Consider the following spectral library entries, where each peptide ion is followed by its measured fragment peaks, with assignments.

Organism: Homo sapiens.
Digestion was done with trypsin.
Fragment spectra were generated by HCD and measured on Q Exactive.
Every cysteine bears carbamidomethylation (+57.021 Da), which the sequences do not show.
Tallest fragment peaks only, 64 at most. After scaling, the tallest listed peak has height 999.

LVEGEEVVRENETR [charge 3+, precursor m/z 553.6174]
102.055 29 immonium E
110.072 15
120.081 15
129.103 50
136.076 24
147.113 17
158.092 12 y1-NH3
169.061 14 internal-EG-H2O
175.119 80 y1
185.165 579 a2
187.072 22 internal-EG
201.123 42 internal-VE-CO
213.160 162 b2
229.118 19 internal-VE
241.082 13
259.140 14 y2-NH3
276.167 224 y2
295.139 10
298.103 21 internal-EGE-H2O
316.115 21 internal-EGE
323.134 13
405.208 10 y3
427.148 16
452.238 34 y7++
501.771 52 y8++
519.253 34 y4
555.324 12
556.305 10
557.289 13 y9-H2O++
557.777 11 y9-NH3++
566.292 92 y9++
630.810 18 y10++
648.298 21 y5
659.324 360 y11++
701.830 17
706.319 11
714.841 175 y12-H2O++
723.845 999 y12++
764.377 10 y13-H2O++
773.236 10
773.379 265 y13++
787.365 28 y6-NH3
886.440 48 y7-NH3
908.441 13
985.508 11 y8-NH3
1042.476 24
1143.527 20
1171.527 56
1270.588 14
Estimated confidence: secure, 99%

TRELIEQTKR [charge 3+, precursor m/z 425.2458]
96.918 63
101.071 147 immonium Q
102.055 390 immonium E
110.072 27
112.087 45 immonium R-NH3
120.081 23
129.066 88
129.103 203
130.087 36
136.076 31
146.013 24
147.113 41
158.093 26 y1-NH3
175.119 356 y1
202.634 38 y3++
213.086 35
225.237 23
230.151 31 internal-TK
234.145 24
236.648 205
240.098 46
241.130 40 b2-NH3
250.645 39 b4++
255.101 25
256.962 24
257.658 97 y4-H2O++
258.152 133 b2
286.187 37 y2-NH3
293.190 125
303.213 118 y2
311.889 25
313.174 63
313.668 77
319.672 39
322.181 146 y5-H2O++
358.213 31
359.203 51 a3
371.716 25
387.198 269 b3
387.241 27 y3-NH3
394.417 24
404.261 330 y3
419.241 42 precursor-H2O+++
419.575 64 precursor-NH3+++
470.276 34
472.288 215 a4
497.280 31
500.283 999 b4
514.307 33 y4-H2O
515.294 167 y4-NH3
532.320 353 y4
552.282 35
585.372 175 a5
613.369 343 b5
626.328 74
643.353 136 y5-H2O
644.343 82 y5-NH3
661.363 426 y5
714.415 49 a6
725.367 29
742.413 165 b6
774.451 33 y6
775.584 27
990.562 28
Estimated confidence: secure, 99%